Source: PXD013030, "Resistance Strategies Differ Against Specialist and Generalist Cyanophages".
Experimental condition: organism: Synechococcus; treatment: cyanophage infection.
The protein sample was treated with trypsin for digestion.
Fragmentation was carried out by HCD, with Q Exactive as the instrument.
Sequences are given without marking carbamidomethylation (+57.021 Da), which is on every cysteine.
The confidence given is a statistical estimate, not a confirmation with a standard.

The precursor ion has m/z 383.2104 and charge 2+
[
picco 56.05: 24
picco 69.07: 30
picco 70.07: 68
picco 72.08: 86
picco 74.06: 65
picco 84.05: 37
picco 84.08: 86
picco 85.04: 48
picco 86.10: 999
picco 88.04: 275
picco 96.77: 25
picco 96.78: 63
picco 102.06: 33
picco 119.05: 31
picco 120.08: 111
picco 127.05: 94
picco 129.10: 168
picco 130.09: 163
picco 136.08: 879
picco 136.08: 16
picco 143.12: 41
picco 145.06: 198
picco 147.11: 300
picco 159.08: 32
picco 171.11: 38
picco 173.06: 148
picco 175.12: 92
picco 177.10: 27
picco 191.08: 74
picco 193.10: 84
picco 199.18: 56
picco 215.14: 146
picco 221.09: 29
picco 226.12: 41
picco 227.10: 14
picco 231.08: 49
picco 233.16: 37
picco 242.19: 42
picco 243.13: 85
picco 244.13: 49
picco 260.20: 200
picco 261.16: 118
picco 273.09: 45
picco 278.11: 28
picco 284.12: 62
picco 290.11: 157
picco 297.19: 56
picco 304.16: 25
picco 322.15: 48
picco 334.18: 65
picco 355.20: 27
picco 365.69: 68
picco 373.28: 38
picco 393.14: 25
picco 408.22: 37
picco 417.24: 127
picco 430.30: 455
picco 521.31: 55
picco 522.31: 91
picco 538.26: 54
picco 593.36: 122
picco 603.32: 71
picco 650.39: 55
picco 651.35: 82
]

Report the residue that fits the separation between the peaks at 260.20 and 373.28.
They sit 113.08 apart, and that matches leucine or isoleucine (L/I) (residue mass 113.08).

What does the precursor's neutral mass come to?
The expression (m/z − 1.00728) × 2 evaluates to 764.406 Da.

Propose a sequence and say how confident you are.
  DGYGLLK (99%)

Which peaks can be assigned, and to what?
ion	m/z
Imm-K-NH3	84.08
Imm-L/I	86.10
a1	88.04
y1-H2O	129.10
y1-NH3	130.09
Imm-Y	136.08
internal GL-CO	143.12
a2	145.06
y1	147.11
internal GL	171.11
b2	173.06
internal GY-CO	193.10
internal GY	221.09
y2-H2O	242.19
y2	260.20
internal GYG	278.11
y5++	297.19
internal YGL	334.18
y3	373.28
b4	393.14
y4	430.30
y5	593.36
y6	650.39

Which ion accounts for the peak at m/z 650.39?
For m/z 650.39, the assignment is y6: the last 6 residues (GYGLLK), charge 1+.